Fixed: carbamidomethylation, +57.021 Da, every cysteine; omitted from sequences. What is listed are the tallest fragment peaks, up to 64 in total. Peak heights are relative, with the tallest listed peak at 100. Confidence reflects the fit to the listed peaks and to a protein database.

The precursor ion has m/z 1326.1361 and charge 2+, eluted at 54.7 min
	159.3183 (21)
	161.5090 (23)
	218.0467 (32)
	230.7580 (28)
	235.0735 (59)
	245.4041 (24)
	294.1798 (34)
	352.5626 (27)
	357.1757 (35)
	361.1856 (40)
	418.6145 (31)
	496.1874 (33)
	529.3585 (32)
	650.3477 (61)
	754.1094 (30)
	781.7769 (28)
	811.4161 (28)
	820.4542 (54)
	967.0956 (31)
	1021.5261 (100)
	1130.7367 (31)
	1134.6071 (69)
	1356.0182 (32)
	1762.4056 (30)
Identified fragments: b(2) (235.0735); y(2) (294.1798); internal-LNE (357.1757); internal-VNF (361.1856); b(4) (496.1874); y(5) (650.3477); y(7) (820.4542); y(9) (1021.5261); y(10) (1134.6071)
Interpretation: SM[+15.9949]FNSFEQAVNFVISNGILNEFK 0.90
Error: -6.1 ppm | Intensity explained: 53% | Backbone bonds with an ion: 7 of 22 | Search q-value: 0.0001 | Organism: Flavobacterium johnsoniae | Neutral mass: 2650.258 Da | Residues the ladder does not order: S1-M2, F3-N4, S5-V13, S15-N16, G17-I18, L19-E21, F22-K23

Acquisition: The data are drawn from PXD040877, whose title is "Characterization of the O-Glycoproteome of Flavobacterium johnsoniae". Source species: Flavobacterium johnsoniae UW101. Experimental condition: strain: UW101; material: soluble fraction; extract: SDS-PAGE gel bands, trypsin digest. Proteolysis: trypsin. Mass spectrometer used: Orbitrap Fusion Lumos.